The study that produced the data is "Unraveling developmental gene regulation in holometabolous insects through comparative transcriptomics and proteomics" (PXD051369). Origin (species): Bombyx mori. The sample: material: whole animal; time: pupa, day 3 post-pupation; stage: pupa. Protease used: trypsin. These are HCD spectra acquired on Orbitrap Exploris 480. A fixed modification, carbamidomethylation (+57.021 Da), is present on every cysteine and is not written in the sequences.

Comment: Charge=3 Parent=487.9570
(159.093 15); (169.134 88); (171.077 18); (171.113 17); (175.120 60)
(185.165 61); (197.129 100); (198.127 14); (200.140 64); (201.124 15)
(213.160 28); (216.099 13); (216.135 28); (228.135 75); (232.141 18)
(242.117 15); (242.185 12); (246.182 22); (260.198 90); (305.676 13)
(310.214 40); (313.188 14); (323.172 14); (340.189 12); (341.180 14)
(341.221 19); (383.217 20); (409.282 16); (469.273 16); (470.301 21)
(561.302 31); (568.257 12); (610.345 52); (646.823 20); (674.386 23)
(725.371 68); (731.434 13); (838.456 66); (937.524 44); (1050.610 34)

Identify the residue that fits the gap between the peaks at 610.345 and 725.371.
The gap equals 115.026 and corresponds to aspartate (D), which has a residue mass of 115.027.

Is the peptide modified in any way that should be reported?
No, none.

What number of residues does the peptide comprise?
A total of 14 residues.

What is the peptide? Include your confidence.
SKPVIVIDGGIHAR - 0.99

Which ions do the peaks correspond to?
175.12 y1+
198.13 b2-H2O+
216.14 b2+
228.14 int. GGI
305.68 y6++
310.21 int. PVI
313.19 b3+
383.22 y3+
409.28 int. PVIV
610.35 y6+
725.37 y7+
731.43 precursor++
838.46 y8+
937.52 y9+
1050.61 y10+

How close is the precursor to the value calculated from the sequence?
That is an error of +1.9 ppm, since the calculated m/z is 487.9561.

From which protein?
Carboxypeptidase B (101745363, U3LUX2), residues 170 to 183.

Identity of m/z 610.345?
The m/z 610.345 peak is y6+, meaning the last 6 residues (GGIHAR), charge 1+.